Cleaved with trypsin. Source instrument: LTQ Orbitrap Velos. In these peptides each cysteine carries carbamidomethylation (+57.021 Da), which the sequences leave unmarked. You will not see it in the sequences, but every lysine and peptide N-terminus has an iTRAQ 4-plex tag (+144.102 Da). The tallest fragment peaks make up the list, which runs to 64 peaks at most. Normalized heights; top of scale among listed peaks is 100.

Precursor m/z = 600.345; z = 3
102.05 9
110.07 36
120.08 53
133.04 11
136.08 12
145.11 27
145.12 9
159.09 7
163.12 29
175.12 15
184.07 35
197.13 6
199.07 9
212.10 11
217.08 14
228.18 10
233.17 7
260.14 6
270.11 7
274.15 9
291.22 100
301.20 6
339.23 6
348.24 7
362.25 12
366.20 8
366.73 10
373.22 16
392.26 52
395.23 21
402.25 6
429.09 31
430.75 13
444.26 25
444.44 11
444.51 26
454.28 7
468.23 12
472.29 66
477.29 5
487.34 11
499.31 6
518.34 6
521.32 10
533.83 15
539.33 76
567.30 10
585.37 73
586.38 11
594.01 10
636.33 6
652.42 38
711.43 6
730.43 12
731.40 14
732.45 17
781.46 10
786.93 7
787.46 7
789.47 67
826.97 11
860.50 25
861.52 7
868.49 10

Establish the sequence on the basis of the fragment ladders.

The precursor ion at m/z 600.345 carries charge 3+, so its neutral mass is 1798.013 Da.

Take water plus a proton (19.018) as the start and read the y series from the C-terminus:
y1 291.22: +272.20 = K(+144.10)
y2 392.26: +101.04 = T
y3 539.33: +147.07 = F
y4 652.42: +113.09 = L/I
y5 781.46: +129.04 = E
y6 868.49: +87.03 = S
Gap between the last y ion and the whole peptide (MH+): 930.53 = a gap of unknown composition

b ions in order from the N-terminus, measured from a proton (1.007):
b1 274.15: +273.14 = E with the terminal +144.10
b2 373.22: +99.07 = V
b3 472.29: +99.07 = V
b4 585.37: +113.08 = L/I
b5 732.45: +147.08 = F
b6 789.47: +57.02 = G
b7 860.50: +71.03 = A

From b 860.50, y 868.49 and the neutral mass: 71.04 = A

The peptide in the match is EVVIFGAASELFTK, at 1798.012 Da by calculation. Caveat: nothing in these steps tells L from I.

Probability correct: 99%
Marked peaks: 291.22 y1; 539.33 y3; 585.37 b4; 789.47 b6; 472.29 b3; 120.08 Imm-F; 392.26 y2; 652.42 y4; 860.50 b7; 732.45 b5; 373.22 b2; 217.08 int SE; 521.32 y3-H2O; 781.46 y5; 868.49 y6; 102.05 Imm-E; 274.15 b1; 199.07 int SE-H2O; 454.28 b3-H2O